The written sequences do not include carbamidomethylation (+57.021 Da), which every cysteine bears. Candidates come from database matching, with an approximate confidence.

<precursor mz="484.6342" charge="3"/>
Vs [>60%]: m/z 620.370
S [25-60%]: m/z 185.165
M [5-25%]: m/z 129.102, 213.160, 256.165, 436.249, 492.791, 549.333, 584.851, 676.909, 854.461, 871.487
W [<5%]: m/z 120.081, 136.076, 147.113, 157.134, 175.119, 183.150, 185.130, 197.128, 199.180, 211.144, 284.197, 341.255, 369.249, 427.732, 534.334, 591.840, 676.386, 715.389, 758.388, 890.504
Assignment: VLAALLPVTGRWR
Assignment confidence: 99%
Also possible: none in contention
Modified residues: none
Mass error: +2.4 ppm
Bond coverage: 7 of 12
Precursor neutral mass: 1450.881 Da
Stretches of unproven order: P7-W12
Ion assignments: y1 +R (175.119), y7 (871.487), y7^2 (436.249), y8^2 +L (492.791), y9^2 +L (549.333), y10^2 +A (584.851), y11^2 +A (620.370), y12^2 +L (676.909), b2 +VL (213.160), b3 +A (284.197), y7-NH3 (854.461), y7-NH3^2 (427.732), a2 (185.165), LA-CO internal (157.134), LP-CO internal (183.150), LA internal (185.130), PV internal (197.128), LP internal (211.144), LAA internal (256.165), LAAL internal (369.249)

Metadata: The sample: run type: standard; material: synthetic tryptic peptide pool. For these measurements the instrument was Orbitrap Fusion ETD and fragmentation was done by HCD. Origin: chemical peptide synthesis.